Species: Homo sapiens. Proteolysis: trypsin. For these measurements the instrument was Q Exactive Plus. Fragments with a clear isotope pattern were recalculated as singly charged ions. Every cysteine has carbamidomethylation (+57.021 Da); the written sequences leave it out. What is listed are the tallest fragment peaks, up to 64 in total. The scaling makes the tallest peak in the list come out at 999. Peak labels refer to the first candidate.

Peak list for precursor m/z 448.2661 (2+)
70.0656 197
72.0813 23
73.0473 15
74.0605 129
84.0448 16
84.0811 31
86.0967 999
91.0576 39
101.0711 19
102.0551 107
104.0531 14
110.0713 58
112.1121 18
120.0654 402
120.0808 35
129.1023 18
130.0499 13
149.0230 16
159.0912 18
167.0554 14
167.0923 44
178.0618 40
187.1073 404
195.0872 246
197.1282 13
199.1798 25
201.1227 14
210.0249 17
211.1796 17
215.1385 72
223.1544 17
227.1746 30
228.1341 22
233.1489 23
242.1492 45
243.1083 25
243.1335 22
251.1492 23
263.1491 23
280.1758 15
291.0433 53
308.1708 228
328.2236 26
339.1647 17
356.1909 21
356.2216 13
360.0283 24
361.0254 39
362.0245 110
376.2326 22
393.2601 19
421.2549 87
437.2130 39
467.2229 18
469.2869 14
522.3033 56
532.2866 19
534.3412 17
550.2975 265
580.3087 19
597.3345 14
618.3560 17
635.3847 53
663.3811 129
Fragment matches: {"120.0654": "y1 +T", "233.1489": "y2 +L", "195.0872": "b2 +GH", "308.1708": "b3 +I", "421.2549": "b4 +L", "550.2975": "b5 +E", "663.3811": "b6 +L", "102.0551": "y1-H2O", "215.1385": "y2-H2O", "328.2236": "y3-H2O", "532.2866": "b5-H2O", "167.0923": "a2", "280.1758": "a3", "393.2601": "a4", "522.3033": "a5", "635.3847": "a6", "199.1798": "int(IL-CO)", "223.1544": "int(HI-CO)", "227.1746": "int(IL)", "243.1335": "int(LE)", "251.1492": "int(HI)", "74.0605": "immonium T", "84.0448": "immonium E-H2O", "86.0967": "immonium L/I", "110.0713": "immonium H"}
Plausible peptides:
- GHILELLT (0.99)
Modified residues: none
Calculated mass: 894.5175 Da
Source protein: Caspase-14 (CASP14, P31944)
Position in protein: 200-207
Neutral mass: 894.518 Da